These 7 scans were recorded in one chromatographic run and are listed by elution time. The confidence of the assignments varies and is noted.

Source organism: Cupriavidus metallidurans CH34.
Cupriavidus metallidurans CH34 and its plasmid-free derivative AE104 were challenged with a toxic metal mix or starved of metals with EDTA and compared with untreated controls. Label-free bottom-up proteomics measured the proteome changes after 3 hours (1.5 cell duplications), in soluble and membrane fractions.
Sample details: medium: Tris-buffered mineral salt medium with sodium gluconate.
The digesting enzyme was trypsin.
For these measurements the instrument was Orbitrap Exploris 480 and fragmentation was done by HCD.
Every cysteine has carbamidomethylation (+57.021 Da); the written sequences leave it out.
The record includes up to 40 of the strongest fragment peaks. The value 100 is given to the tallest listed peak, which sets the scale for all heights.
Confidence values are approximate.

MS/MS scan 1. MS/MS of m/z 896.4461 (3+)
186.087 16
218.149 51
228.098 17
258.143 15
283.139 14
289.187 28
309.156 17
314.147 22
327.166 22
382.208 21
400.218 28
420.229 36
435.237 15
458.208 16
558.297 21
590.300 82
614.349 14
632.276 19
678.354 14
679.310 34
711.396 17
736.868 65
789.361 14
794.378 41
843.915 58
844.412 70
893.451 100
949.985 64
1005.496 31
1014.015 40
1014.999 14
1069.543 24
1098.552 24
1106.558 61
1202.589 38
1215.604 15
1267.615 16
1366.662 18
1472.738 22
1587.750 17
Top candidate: VGTSMGQQIVVDNRPGAGGAIGSDMAAK
P(correct): 90%
Assigned peaks: 186.087 (int(GQ)) | 218.149 (y2) | 258.143 (b3) | 283.139 (int(PGAG)) | 289.187 (y3) | 314.147 (int(GQQ)) | 327.166 (b4-H2O) | 420.229 (y4) | 458.208 (b5-H2O) | 679.310 (y7) | 736.868 (y16++) | 789.361 (b8) | 794.378 (y17++) | 843.915 (y18++) | 844.412 (y26+++) | 893.451 (y19++) | 949.985 (y20++) | 1005.496 (y21-NH3++) | 1014.015 (y21++) | 1069.543 (y22-NH3++) | 1106.558 (y23++) | 1202.589 (y14) | 1215.604 (b12) | 1472.738 (y16) | 1587.750 (y17)

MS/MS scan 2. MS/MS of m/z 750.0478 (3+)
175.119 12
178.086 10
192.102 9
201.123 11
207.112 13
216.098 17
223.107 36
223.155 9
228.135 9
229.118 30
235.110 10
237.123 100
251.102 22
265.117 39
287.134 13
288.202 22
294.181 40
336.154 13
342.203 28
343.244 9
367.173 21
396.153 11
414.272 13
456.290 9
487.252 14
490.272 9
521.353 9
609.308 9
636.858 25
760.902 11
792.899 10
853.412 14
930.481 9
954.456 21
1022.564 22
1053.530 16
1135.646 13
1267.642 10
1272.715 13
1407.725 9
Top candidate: TYATNILGM[Oxidation]TLVTHQTGPEGK
P(correct): 90%
Assigned peaks: 237.123 (a2) | 265.117 (b2) | 287.134 (int(ATN)) | 336.154 (b3) | 367.173 (int(THQ)) | 487.252 (y5) | 760.902 (y15-CH4SO++) | 792.899 (y15++) | 853.412 (y8) | 954.456 (y9) | 1053.530 (y10) | 1267.642 (y12) | 1407.725 (y14-CH4SO)

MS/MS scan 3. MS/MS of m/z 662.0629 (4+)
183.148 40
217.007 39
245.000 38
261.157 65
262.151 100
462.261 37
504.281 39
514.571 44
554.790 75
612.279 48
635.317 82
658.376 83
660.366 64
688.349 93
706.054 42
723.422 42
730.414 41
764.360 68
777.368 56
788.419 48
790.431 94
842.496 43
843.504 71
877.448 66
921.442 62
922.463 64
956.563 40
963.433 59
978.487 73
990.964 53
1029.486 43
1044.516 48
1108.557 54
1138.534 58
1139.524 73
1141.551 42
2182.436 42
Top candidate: AGM[Oxidation]GANFHLNIVEHCTLEMLESR
P(correct): 90%
Assigned peaks: 262.151 (y2) | 504.281 (y4) | 635.317 (y5) | 764.360 (y6) | 877.448 (y7) | 922.463 (y15++) | 978.487 (y8) | 1138.534 (y9)

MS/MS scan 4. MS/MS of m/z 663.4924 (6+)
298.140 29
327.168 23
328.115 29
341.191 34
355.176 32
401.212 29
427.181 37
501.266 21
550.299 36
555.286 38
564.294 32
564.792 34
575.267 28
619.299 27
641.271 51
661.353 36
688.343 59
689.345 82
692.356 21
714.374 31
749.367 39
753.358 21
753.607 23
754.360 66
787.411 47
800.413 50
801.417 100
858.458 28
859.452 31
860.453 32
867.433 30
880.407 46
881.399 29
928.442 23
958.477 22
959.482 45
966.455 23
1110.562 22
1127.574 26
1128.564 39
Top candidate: LDDPEALLVVDGEDHGDAEM[Oxidation]LPRPPVVTVMGHVDHGK
P(correct): 90%
Assigned peaks: 298.140 (int(PEA)) | 327.168 (y9+++) | 328.115 (int(DDP)) | 341.191 (y3) | 555.286 (y5) | 641.271 (b6) | 692.356 (y6) | 749.367 (y7) | 754.360 (b7) | 867.433 (b8) | 880.407 (y8)

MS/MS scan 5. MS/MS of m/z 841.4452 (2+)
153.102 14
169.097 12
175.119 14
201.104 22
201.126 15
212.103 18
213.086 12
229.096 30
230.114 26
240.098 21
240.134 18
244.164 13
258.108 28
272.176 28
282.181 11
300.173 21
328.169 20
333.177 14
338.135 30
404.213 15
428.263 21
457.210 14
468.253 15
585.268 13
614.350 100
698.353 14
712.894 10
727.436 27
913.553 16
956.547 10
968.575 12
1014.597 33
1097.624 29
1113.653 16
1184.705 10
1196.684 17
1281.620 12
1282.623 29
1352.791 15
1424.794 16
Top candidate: QEPMVEQLLPLAADK
P(correct): 99%
Assigned peaks: 230.114 (a2) | 240.098 (b2-H2O) | 258.108 (b2) | 282.181 (int(PLA)) | 328.169 (int(PMV)) | 333.177 (y3) | 338.135 (b3-NH3) | 404.213 (y4) | 457.210 (int(EPMV)) | 585.268 (b5) | 614.350 (y6) | 698.353 (int(PMVEQL)) | 712.894 (y13++) | 727.436 (y7) | 968.575 (y9) | 1097.624 (y10) | 1196.684 (y11)
Further peaks fit a co-eluting peptide: DLTPAAVTGTLTIPVGR [z=2] - 175.119 (y1) | 428.263 (y4) | 1014.597 (y10) | 1184.705 (y12) | 1352.791 (y14)

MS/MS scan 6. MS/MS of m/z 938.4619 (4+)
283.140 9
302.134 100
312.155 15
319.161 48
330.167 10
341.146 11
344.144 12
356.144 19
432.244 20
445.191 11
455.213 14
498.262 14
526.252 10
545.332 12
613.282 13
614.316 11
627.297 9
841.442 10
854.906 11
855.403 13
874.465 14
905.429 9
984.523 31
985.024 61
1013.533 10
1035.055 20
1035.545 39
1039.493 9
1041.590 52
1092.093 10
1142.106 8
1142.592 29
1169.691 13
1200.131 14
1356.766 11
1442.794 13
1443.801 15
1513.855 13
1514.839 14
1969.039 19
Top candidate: RSQIELNATELDTEDLITPQDMVVTLSHSGYM[Oxidation]K
P(correct): 55%
Assigned peaks: 498.262 (b9-H2O++) | 614.316 (b5) | 841.442 (b7) | 854.906 (y15++) | 855.403 (y15++ isotope) | 905.429 (y16++) | 1013.533 (b9) | 1039.493 (y9) | 1142.592 (b10)

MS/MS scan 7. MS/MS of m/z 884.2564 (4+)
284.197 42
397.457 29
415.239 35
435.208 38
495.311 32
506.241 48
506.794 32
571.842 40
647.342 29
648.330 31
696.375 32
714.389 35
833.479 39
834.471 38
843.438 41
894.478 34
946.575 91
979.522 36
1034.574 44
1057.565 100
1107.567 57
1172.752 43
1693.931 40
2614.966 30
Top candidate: LIPPVLQNLALPVIASPMFIVSYPELVLAQCK
P(correct): 60%
Assigned peaks: 284.197 (int(VIA)) | 435.208 (y3) | 506.241 (y4) | 1057.565 (y9) | 1172.752 (b11)